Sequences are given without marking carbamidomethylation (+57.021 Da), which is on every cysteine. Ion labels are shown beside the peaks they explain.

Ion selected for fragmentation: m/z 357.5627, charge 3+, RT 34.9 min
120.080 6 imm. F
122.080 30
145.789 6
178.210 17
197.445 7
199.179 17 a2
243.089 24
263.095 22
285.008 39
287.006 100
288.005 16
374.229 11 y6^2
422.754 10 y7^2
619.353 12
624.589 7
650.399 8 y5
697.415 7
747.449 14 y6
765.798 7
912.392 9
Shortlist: {"ILPPFLSRK": 0.90}
Formula: C52H87N13O11 | Monoisotopic mass: 1069.6648 Da | Bond coverage: 3 of 8 | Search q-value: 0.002 | Neutral mass: 1069.666 Da | Order not shown by the fragments: F5-K9

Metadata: Sample origin: Mycolicibacterium smegmatis. Sample details: material: cells; genotype: CarD-FLAG; treatment: anhydrotetracycline induction; dose: 1 ng/mL anhydrotetracycline; time: stationary phase (24 h); medium: Middlebrook 7H9 with 0.2% glycerol and 0.05% Tween 80; extract: anti-FLAG immunoprecipitation eluate. For digestion, trypsin was used. Peptides were fragmented with HCD and the spectra were recorded on Orbitrap Fusion Lumos.